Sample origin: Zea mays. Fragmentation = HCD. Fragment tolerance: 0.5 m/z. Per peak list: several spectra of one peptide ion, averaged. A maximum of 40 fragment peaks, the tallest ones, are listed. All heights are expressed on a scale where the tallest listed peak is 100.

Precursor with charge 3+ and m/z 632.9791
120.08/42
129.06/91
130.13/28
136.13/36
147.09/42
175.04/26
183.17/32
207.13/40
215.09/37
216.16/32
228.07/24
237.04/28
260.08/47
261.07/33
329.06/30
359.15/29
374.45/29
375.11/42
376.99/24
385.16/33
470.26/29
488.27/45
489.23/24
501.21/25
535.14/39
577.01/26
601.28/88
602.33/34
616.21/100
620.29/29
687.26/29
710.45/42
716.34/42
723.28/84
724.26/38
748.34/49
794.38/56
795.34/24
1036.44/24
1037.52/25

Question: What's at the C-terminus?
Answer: K, lysine.

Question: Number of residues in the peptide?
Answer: Residues: 16.

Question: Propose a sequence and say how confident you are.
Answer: KMVEIM(ox)INQASTC(cam)DLK - confident

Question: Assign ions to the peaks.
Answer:
  129.06 y1-H2O
  147.09 y1
  260.08 b2 or y2
  359.15 b3
  374.45 b6++
  375.11 y3
  470.26 b4-H2O
  488.27 b8++ or b4
  535.14 y4
  601.28 b5
  602.33 b5 M+1
  723.28 y6
  724.26 y6 M+1
  748.34 b6
  794.38 y7
  795.34 y7 M+1
  1036.44 y9

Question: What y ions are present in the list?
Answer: y1, y3, y4, y6, y7 and y9.

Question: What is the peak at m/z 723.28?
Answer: m/z 723.28 is assigned as y6, that is, the last 6 residues (STCDLK), charge 1+.